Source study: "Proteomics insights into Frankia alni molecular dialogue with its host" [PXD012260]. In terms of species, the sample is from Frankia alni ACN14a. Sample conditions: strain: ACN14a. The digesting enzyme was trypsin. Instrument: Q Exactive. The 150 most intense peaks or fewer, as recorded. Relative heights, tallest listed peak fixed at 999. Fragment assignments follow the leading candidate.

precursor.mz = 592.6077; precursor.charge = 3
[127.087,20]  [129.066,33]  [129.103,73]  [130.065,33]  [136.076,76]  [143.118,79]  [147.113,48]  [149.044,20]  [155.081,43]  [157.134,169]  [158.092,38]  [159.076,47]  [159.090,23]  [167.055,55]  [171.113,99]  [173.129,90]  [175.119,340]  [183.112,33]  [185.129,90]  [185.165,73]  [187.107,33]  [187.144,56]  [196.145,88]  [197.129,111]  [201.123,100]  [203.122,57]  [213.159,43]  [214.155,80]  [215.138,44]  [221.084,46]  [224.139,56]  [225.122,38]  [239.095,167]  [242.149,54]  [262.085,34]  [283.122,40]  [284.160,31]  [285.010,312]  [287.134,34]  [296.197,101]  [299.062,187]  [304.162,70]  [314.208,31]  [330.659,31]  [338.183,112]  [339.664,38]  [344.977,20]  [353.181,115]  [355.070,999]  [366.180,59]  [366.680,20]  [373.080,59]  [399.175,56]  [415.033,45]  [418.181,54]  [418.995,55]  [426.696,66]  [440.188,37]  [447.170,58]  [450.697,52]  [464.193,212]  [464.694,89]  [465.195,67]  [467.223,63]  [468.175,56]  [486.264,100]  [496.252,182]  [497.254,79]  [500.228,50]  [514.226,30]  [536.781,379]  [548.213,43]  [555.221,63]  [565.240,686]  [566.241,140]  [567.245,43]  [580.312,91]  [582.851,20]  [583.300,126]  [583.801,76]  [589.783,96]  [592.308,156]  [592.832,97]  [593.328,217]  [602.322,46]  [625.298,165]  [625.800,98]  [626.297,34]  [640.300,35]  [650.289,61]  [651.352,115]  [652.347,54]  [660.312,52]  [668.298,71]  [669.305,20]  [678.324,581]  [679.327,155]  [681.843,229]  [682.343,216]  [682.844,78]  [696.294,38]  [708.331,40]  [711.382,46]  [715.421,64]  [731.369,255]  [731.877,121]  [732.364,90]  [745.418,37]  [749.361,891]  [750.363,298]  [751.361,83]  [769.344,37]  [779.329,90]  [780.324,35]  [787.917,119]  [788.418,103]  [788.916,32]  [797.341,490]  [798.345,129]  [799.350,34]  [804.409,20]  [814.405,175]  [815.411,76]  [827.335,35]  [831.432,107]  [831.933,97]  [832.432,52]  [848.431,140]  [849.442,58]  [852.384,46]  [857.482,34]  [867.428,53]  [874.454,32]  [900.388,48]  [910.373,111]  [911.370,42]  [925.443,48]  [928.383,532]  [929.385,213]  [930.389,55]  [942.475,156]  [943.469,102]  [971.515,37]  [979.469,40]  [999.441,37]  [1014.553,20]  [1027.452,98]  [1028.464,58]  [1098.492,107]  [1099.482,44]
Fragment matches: 143.118: VA-28 internal, 157.134: AL-28 internal, 158.092: y1-17, 159.076: b2, 171.113: VA internal, 173.129: SL-28 internal, 175.119: y1, 183.112: SL-18 internal, 185.129: AL internal, 187.144: LT-28 internal, 197.129: LT-18 internal, 201.123: SL internal, 215.138: LT internal, 262.085: TC[Carbamidomethyl] internal, 283.122: y4^2, 287.134: y2-17, 304.162: y2, 330.659: y5-18^2, 338.183: HSL internal, 339.664: y5^2, 366.180: y6-18^2, 366.680: y6-18^2 isotope, 399.175: b8^2, 447.170: y3-17, 464.193: y3, 465.195: y3 isotope, 467.223: HSLE internal, 514.226: b10^2, 548.213: y4-17, 555.221: b6, 565.240: y4, 566.241: y4 isotope, 567.245: y4 2nd isotope, 650.289: b7-18, 660.312: y5-18, 668.298: b7, 669.305: b7 isotope, 678.324: y5, 679.327: y5 isotope, 749.361: y6, 750.363: y6 isotope, 751.361: y6 2nd isotope, 769.344: a8, 779.329: b8-18, 797.341: b8, 798.345: b8 isotope, 799.350: b8 2nd isotope, 848.431: y7, 900.388: a9, 910.373: b9-18, 911.370: b9-18 isotope, 928.383: b9, 929.385: b9 isotope, 930.389: b9 2nd isotope, 979.469: y8, 1027.452: b10, 1098.492: b11
First choice: TGDGHSLEMVALTC[Carbamidomethyl]ER, probability 0.99
Modified residues: carbamidomethylation on C14
Formula: C71H118N22O27S2
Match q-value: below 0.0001
Protein match: Spermatogenesis-associated protein 20-like TRX domain-containing protein (FRAAL6208, Q0RCJ3)
Protein positions: 232-247
Precursor neutral mass: 1774.801 Da
Residues whose order the peaks leave open: T1-G2, D3-S6